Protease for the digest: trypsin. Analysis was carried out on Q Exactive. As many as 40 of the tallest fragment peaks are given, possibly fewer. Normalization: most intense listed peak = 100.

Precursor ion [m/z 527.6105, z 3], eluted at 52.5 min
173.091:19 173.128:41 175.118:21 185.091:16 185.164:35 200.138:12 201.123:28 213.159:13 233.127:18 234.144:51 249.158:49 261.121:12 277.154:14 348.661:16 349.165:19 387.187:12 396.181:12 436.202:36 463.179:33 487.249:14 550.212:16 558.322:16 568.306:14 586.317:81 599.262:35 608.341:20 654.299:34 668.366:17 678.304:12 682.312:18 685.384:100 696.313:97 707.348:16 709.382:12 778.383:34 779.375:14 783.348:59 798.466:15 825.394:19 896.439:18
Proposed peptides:
1. KATEGVVISPYSDSK (0.99)
Mods: none | Calculated monoisotopic mass: 1579.8094 Da | Error: +0.2 ppm | Intensity explained: 77% | Backbone bonds with an ion: 10 of 14 | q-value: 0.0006 | Residues whose order the peaks leave open: K1-A2, T3-G5, S14-K15
Fragment matches: internal AT (173.091), internal IS-CO (173.128), internal SP (185.091), internal VI-CO (185.164), b2 (200.138), internal IS (201.123), internal VI (213.159), internal PY-CO (233.127), y2 (234.144), internal PY (261.121), y6^2 (348.661), y3 (349.165), internal TEGV (387.187), y4 (436.202), internal PYSD (463.179), b5 (487.249), internal PYSDS (550.212), a6 (558.322), b6-H2O (568.306), b6 (586.317), y5 (599.262), b7-NH3 (668.366), y6-H2O (678.304), b7 (685.384), y6 (696.313), y7 (783.348), b8 (798.466), y8 (896.439)